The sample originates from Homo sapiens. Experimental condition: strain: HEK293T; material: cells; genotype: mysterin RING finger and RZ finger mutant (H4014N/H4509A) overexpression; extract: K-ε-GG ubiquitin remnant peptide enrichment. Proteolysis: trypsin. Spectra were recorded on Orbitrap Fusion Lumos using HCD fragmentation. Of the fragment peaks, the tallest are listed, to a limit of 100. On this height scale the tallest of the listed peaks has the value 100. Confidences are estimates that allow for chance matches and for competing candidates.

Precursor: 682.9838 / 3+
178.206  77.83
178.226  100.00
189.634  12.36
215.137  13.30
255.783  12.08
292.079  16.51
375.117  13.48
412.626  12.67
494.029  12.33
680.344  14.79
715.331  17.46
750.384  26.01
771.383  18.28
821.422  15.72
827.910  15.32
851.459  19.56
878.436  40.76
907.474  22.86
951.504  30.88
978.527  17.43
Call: MC[Carbamidomethyl]TLIDK[GG]FDEHDGPVR
Assignment confidence: high
Share of listed intensity explained: 23% | Bonds covered: 4 of 15 | Protein match: Coatomer subunit alpha (COPA, P53621) | Position in protein: 40-55 | Organism: Homo sapiens | Precursor neutral mass: 2045.930 Da
Marked peaks: y6 680.34; y12²⁺ 771.38; y13²⁺ 827.91; y14²⁺ 878.44; b2 292.08; b3-H2O 375.12